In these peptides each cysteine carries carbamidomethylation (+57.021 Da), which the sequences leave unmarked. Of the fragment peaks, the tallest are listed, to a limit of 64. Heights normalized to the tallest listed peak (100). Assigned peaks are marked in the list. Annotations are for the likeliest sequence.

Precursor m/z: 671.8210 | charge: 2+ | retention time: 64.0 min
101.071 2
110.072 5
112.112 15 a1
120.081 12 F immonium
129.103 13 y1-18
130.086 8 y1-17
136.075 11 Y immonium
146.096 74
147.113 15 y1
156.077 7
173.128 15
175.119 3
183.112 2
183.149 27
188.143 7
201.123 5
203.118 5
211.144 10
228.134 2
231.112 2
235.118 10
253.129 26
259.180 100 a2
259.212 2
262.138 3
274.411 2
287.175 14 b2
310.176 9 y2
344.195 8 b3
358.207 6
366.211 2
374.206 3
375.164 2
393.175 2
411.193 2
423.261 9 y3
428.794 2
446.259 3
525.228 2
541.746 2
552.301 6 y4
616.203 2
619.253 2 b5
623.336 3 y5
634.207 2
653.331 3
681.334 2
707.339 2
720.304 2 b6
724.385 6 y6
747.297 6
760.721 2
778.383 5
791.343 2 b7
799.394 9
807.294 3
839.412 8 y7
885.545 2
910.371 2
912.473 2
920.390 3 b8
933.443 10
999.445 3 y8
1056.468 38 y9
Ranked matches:
1. [Delta:H(2)C(2)]-LFGCDTAELYK (confidence 0.85)
Modified residues: an acetaldehyde adduct on the N-terminus | Theoretical neutral mass: 1341.6275 Da | Explained intensity: 50% | Neutral mass: 1341.627 Da

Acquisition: The sample comes from Drosophila melanogaster. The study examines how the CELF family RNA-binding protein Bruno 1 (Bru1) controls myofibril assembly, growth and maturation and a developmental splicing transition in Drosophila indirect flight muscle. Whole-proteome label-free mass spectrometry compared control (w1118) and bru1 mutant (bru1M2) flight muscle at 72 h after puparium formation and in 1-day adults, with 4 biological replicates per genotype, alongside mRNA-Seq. Recorded for this sample: material: flight muscle. Proteolysis: trypsin. Spectra were recorded on Q Exactive HF using HCD fragmentation.